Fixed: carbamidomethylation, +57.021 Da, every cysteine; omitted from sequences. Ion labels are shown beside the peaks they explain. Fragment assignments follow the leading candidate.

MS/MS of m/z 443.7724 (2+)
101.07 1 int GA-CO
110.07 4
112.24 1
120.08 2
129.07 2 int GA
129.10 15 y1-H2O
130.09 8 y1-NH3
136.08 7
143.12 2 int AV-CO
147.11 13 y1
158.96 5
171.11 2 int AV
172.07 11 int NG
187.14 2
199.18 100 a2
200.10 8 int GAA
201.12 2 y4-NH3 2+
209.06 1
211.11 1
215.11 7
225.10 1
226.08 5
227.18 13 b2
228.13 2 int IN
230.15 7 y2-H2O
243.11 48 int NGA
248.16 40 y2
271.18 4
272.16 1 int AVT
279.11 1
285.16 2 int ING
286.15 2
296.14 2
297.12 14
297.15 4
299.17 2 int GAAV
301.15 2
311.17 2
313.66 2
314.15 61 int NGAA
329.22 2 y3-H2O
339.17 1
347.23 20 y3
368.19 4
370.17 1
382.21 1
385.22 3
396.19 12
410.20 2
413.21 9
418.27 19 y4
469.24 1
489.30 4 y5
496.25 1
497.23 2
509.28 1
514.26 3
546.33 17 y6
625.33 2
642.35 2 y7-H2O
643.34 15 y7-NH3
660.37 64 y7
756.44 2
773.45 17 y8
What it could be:
#1 IINGAAVTK, probability 99%
Molecular formula: C39H71N11O12
Precursor error: +2.1 ppm
Share of listed intensity explained: 82%
Precursor neutral mass: 885.530 Da

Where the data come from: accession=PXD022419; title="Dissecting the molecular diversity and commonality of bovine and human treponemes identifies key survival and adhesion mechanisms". Conditions of this sample: organism: Treponema pedis; material: cell pellet. Peptides were generated by digestion with trypsin. The instrument was Q Exactive.